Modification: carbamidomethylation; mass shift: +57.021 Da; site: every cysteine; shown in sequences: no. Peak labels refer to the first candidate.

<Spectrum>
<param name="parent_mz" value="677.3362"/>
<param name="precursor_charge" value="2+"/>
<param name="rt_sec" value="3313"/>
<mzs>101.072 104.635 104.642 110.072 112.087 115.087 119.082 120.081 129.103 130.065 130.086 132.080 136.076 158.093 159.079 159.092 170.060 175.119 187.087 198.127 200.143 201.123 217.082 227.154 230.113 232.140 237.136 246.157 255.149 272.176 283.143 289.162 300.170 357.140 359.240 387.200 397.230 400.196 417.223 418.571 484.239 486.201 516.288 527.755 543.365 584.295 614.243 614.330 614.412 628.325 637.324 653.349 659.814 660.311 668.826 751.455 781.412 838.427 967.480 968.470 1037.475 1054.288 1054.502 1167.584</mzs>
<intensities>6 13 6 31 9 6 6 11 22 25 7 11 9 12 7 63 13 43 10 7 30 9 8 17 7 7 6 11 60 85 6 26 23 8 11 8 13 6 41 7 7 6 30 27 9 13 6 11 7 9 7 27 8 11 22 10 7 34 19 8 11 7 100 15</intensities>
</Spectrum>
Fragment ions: [(101.072, "Imm-Q"), (110.072, "Imm-H"), (112.087, "Imm-R-NH3"), (158.093, "y_1-NH3"), (159.092, "Imm-W"), (175.119, "y_1"), (201.123, "LS internal"), (217.082, "SE internal"), (232.140, "y_2"), (237.136, "HV internal"), (272.176, "a_2"), (289.162, "y_3"), (300.170, "b_2"), (387.200, "b_3"), (400.196, "y_4-NH3"), (417.223, "y_4"), (484.239, "y_9 2+"), (516.288, "y_5"), (527.755, "y_10 2+"), (584.295, "y_11 2+"), (653.349, "y_6"), (668.826, "p-NH3 2+"), (781.412, "y_7"), (838.427, "y_8"), (967.480, "y_9"), (1037.475, "y_10-NH3"), (1054.502, "y_10"), (1167.584, "y_11")]
Leading candidate: WLSEGQHVQGGR 0.99
PTMs: none
Formula: C58H88N20O18
Calculated monoisotopic mass: 1352.6585 Da
Intensity explained: 62%
Cleavages seen: 11 of 11
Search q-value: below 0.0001
Protein's organism: Bordetella bronchiseptica
Precursor neutral mass: 1352.658 Da
Residues whose order the peaks leave open: none

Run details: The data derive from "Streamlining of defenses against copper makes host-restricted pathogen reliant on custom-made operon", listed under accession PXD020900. Sample organism: Bordetella bronchiseptica. Proteins were digested with trypsin. Acquired on Q Exactive.